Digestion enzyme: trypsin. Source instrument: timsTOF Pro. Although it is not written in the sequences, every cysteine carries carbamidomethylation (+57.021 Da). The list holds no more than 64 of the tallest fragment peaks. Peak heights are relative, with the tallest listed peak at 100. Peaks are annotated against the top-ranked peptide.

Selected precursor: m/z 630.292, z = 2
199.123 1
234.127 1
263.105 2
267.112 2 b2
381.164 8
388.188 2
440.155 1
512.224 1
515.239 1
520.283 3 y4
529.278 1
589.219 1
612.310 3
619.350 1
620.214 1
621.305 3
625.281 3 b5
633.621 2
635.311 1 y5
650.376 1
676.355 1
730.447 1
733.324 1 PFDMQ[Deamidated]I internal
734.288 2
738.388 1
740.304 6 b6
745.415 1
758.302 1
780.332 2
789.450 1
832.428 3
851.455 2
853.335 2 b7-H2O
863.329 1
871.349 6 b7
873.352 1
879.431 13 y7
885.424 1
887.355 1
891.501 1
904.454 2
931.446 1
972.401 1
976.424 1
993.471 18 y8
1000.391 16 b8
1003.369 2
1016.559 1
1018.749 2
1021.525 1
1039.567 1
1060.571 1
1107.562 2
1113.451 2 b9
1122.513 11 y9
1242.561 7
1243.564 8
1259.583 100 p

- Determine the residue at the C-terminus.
  That is lysine (K).

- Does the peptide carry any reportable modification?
  Yes, as follows: deamidation on Q8.

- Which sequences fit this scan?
  HENPFDMQ[Deamidated]IK (prob. 0.99)